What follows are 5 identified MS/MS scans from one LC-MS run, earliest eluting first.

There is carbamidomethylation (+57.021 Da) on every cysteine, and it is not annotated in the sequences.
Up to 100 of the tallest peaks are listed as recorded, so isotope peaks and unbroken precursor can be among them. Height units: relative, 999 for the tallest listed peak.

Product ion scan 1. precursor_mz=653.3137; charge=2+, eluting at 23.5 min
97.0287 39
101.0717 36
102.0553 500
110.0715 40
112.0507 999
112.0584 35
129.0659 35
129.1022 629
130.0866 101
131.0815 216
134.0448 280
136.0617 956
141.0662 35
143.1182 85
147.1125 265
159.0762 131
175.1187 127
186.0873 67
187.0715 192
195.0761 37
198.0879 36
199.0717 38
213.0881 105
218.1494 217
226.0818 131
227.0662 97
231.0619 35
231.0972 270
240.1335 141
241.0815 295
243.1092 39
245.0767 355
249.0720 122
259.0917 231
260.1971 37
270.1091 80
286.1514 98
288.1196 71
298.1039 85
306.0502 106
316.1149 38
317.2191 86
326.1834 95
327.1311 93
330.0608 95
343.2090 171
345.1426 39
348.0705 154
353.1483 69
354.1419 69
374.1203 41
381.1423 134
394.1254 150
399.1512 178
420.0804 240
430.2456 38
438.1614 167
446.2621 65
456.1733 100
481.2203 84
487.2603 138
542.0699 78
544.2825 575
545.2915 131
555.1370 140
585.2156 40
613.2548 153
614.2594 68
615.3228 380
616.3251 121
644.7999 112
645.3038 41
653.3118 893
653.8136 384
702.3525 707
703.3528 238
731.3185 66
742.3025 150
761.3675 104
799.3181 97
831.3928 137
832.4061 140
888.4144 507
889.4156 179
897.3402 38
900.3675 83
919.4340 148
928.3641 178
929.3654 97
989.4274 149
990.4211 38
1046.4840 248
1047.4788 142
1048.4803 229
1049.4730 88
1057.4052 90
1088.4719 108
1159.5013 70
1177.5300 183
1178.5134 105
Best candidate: KEESAGEEQ[+0.9840]VAK, 90%
Protein match: Neurofilament light polypeptide (Nefl, P08551)
Protein positions: 529-540
Protein's organism: Mus musculus
Residues whose order the peaks leave open: G6-E7
Explained peaks:
imm. E 102.06
y1-18 129.10
y1-17 130.09
y1 147.11
y2 218.15
b2-18 240.13
y3 317.22
y4 446.26
prec-17(2+) 644.80
prec-17(2+) M+1 645.30
prec(2+) 653.31
prec(2+) M+1 653.81
b7 731.32
y7 761.37
y8 832.41
y9 919.43
y10 1048.48
b10 1088.47
b11 1159.50
y11 1177.53

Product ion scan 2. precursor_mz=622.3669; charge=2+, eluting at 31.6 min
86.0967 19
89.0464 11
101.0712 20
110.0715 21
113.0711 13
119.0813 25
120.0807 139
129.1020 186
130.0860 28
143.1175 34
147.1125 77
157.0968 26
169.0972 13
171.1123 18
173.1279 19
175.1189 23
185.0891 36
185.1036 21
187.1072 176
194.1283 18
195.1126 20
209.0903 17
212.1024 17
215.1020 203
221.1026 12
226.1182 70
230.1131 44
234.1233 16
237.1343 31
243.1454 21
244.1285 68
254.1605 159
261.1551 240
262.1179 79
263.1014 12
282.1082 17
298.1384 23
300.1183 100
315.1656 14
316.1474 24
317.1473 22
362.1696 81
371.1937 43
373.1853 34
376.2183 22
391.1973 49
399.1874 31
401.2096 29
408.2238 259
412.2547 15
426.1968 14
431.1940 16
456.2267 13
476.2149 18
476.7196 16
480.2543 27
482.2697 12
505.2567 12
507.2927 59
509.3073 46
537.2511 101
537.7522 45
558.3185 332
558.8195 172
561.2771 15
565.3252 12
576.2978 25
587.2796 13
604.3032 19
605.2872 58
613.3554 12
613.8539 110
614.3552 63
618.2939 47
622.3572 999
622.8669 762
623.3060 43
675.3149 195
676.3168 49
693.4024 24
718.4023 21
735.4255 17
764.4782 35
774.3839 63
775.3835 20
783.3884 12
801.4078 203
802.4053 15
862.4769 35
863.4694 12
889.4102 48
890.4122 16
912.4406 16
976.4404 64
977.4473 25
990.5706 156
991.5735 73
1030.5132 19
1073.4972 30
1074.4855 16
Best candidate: PRPEVRPPPAK, 99%
Protein match: Myelin-associated oligodendrocyte basic protein (Mobp, Q9D2P8)
Protein positions: 126-136
Protein's organism: Mus musculus
Residues whose order the peaks leave open: P1-R2, P3-E4, V5-R6, P8-A10
Explained peaks:
y1-18 129.10
y1-17 130.09
y1 147.11
b2-17 237.13
b2 254.16
y4 412.25
b4 480.25
internal RPEV 482.27
y5 509.31
y10-17(2+) 565.33
prec-18(2+) 613.36
prec-17(2+) 613.85
prec-17(2+) M+1 614.36
b6-17 718.40
b6 735.43
y7 764.48
y9 990.57
y9 M+1 991.57

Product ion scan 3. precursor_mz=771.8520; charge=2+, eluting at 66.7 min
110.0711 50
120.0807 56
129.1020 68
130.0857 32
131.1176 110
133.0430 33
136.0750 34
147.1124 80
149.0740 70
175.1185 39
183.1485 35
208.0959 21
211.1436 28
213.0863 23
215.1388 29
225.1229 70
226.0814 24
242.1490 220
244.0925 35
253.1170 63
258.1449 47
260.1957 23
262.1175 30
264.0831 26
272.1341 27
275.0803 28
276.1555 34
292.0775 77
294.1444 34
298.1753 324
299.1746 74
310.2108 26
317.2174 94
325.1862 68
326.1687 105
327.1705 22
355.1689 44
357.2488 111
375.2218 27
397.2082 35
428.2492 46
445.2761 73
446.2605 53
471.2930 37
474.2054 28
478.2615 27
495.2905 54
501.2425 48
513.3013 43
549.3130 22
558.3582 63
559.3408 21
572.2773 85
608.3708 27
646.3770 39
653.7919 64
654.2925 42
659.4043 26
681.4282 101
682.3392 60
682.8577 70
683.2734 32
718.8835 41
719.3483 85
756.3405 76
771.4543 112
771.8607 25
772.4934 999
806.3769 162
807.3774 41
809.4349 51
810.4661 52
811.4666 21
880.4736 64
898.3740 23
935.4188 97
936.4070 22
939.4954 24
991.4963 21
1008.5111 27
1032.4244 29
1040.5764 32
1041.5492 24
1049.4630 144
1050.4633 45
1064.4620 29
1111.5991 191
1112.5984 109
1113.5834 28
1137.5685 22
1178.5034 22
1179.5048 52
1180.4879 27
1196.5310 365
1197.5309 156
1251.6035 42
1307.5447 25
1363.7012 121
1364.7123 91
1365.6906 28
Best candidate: MCNEQAYSIAVEK, 90%
Protein match: NADH dehydrogenase [ubiquinone] iron-sulfur protein 2, mitochondrial (Ndufs2, Q91WD5)
Protein positions: 145-157
Protein's organism: Mus musculus
Residues whose order the peaks leave open: M1-C2, E4-Q5
Explained peaks:
y1-18 129.10
y1-17 130.09
imm. C(cam) 133.04
imm. Y 136.08
y1 147.11
y2-18 258.14
a2 264.08
y2 276.16
b2 292.08
y3 375.22
y4-18 428.25
y4 446.26
y5 559.34
y6 646.38
y7 809.43
y8 880.47
y9-17 991.50
y10 1137.57
y11 1251.60

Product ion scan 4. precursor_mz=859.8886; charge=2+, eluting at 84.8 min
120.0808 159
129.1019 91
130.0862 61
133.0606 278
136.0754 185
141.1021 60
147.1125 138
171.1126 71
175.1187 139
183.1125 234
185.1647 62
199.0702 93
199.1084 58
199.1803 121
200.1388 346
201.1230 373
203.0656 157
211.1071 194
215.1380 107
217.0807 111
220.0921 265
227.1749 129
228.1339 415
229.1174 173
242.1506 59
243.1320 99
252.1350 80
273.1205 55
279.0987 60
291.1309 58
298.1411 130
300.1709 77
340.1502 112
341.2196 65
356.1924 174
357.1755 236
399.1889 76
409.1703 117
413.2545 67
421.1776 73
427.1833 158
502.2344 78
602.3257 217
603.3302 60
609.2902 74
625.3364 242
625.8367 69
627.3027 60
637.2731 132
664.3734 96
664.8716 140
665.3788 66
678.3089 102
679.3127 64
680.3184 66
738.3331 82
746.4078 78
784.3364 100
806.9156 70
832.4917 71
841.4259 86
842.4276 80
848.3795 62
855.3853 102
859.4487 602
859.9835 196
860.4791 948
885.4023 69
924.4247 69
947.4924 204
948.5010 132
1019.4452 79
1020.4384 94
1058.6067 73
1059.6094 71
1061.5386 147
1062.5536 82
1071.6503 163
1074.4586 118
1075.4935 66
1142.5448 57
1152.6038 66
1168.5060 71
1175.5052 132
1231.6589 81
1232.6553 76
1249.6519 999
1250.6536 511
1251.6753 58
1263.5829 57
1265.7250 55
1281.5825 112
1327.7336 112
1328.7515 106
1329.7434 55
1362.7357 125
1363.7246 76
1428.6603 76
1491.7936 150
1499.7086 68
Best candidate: EVESVTPEHCIFASN, 99%
Protein match: Trifunctional enzyme subunit alpha, mitochondrial (Hadha, Q8BMS1)
Protein positions: 461-475
Protein's organism: Mus musculus
Residues whose order the peaks leave open: E1-V2, E3-V5, P7-E8, H9-C10
Explained peaks:
imm. F 120.08
y1 133.06
a2 201.12
y2-17 203.07
b2-18 211.11
y2 220.09
b2 229.12
y3-18 273.12
y3 291.13
b3-18 340.15
y4-17 421.18
b4-18 427.18
b6-18 627.30
y7 848.38
y9 1074.46
b10 1168.51
y10 1175.51
b11-18 1263.58
b11 1281.58
b12 1428.66
b13 1499.71

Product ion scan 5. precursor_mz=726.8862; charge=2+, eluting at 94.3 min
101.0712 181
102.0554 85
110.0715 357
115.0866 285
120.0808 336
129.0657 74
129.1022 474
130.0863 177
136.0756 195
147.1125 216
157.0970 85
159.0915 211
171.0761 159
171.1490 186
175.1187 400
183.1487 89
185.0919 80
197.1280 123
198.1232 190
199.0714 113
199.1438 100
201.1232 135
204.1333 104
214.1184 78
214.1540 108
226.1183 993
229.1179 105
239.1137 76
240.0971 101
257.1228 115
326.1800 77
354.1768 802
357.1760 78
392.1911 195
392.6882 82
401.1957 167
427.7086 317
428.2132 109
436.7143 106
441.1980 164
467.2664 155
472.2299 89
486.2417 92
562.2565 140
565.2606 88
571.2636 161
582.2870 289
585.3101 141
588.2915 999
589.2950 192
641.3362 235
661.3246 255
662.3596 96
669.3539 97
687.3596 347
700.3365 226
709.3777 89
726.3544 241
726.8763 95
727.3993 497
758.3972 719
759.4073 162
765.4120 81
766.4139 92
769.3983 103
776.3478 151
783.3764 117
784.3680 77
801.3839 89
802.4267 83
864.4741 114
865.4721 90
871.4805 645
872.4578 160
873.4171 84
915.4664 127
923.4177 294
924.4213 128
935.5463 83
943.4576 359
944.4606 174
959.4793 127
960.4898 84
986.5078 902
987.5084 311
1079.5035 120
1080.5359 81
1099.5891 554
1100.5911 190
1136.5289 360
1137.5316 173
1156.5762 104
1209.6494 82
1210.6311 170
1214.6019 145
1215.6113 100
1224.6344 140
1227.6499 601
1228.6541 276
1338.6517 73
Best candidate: PQQIDIAVPANMR, 99%
Protein match: Persulfide dioxygenase ETHE1, mitochondrial (Ethe1, Q9DCM0)
Protein positions: 234-246
Protein's organism: Mus musculus
Residues whose order the peaks leave open: P1-Q2, P9-M12
Explained peaks:
imm. Q 101.07
y1 175.12
internal VP 197.13
a2 198.12
internal ID-28 201.12
b2 226.12
internal ID 229.12
internal QQ 257.12
a3 326.18
b3 354.18
internal QID 357.18
b5-17 565.26
y5-17 571.26
b5 582.29
y5 588.29
y5 M+1 589.30
y12-18(2+) 669.35
y6 687.36
y7 758.40
y7 M+1 759.41
b7 766.41
y8 871.48
y9 986.51
y9 M+1 987.51
y10 1099.59
y10 M+1 1100.59
y11-18 1209.65
y11-17 1210.63
y11 1227.65
y11 M+1 1228.65

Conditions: Derived from Mus musculus. Sample details: genotype: wild type. Protein cleavage by trypsin. Data were collected with HCD fragmentation on Q Exactive Plus.